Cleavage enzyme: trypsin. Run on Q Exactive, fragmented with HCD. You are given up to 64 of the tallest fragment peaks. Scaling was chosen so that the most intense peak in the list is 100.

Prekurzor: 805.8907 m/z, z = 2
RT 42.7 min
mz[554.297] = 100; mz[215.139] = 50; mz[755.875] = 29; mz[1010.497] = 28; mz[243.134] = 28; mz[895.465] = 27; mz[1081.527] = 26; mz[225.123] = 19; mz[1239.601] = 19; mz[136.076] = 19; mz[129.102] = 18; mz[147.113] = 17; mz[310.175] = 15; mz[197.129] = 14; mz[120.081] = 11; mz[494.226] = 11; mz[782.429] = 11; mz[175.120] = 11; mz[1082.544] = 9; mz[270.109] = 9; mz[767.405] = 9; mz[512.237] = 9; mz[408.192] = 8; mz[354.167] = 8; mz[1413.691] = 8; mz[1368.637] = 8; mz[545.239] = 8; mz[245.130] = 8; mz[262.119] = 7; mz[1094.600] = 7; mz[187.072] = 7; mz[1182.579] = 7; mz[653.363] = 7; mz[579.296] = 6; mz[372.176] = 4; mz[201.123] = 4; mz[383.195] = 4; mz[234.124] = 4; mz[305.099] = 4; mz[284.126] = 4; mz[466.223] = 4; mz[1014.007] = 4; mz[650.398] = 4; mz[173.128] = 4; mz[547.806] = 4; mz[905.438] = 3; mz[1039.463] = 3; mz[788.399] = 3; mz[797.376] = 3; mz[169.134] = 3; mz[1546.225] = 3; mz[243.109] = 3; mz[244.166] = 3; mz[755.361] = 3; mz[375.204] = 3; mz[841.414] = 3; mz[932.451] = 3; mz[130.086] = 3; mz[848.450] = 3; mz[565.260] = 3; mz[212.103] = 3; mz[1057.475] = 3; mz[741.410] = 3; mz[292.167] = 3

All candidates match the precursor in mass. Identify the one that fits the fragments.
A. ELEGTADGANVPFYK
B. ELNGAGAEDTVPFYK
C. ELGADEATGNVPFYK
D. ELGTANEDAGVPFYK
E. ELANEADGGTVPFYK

Answer A: ELEGTADGANVPFYK.

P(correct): 0.99
Annotated peaks:
y1+ +K 147.113
y2+ +Y 310.175
y4+ +PF 554.297
y5+ +V 653.363
y6+ +N 767.405
y8+ +GA 895.465
y9+ +D 1010.497
y10+ +A 1081.527
y11+ +T 1182.579
y12+ +G 1239.601
y13+ +E 1368.637
b2+ +EL 243.134
b3+ +E 372.176
b11+ 1057.475
y1-H2O+ 129.102
y1-NH3+ 130.086
y2-H2O+ 292.167
b2-H2O+ 225.123
b3-H2O+ 354.167
b5-H2O+ 512.237
b11-H2O+ 1039.463
a2+ 215.139
parent-NH3++ 797.376
internal-VP-CO 169.134
internal-EG 187.072
internal-VP 197.129
internal-GAN 243.109
internal-PF 245.130
internal-PFY 408.192
Imm-F 120.081
Imm-Y 136.076